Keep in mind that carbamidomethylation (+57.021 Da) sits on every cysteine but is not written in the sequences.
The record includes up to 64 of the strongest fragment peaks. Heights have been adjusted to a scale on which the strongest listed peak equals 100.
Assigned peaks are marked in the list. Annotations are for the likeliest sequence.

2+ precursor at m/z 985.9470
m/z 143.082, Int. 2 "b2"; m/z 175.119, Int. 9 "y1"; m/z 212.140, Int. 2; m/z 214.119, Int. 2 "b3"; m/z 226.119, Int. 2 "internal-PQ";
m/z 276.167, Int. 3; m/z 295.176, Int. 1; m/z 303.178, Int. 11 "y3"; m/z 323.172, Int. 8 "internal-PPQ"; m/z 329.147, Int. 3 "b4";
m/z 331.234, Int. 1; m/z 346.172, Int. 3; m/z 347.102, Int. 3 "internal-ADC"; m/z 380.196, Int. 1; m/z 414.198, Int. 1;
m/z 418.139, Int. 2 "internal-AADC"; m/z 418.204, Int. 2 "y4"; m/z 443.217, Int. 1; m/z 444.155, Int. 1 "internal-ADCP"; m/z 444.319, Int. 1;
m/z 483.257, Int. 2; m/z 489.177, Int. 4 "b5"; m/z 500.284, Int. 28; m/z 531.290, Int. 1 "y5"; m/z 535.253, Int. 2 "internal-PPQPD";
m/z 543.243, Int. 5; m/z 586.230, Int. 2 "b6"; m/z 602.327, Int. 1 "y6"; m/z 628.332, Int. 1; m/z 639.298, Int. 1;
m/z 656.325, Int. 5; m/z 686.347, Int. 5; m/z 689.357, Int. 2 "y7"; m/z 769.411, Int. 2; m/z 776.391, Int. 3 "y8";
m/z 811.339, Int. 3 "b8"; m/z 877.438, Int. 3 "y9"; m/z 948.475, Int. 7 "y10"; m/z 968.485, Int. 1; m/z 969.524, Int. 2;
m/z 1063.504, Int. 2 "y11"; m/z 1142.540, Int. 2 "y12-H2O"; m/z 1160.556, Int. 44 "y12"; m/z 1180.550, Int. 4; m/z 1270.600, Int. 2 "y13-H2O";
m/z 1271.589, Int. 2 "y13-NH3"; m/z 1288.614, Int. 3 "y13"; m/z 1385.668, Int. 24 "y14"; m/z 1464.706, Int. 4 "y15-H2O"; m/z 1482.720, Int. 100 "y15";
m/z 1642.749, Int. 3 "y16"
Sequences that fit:
  AAADCPPQPDATSSALDGAR, 99%
Matched intensity: 78%
Cleavages seen: 17 of 19
Taxon: Streptomyces rimosus
Neutral mass: 1969.879 Da
Order not shown by the fragments: G18-A19

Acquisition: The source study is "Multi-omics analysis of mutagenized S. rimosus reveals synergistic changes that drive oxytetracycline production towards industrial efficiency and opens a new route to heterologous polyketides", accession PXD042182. The material is from Streptomyces rimosus subsp. rimosus. Sample conditions: material: cells. The peptides result from digestion with trypsin. Analysis was carried out on Q Exactive HF. Charge deconvolution was applied to those fragments whose charge was readable.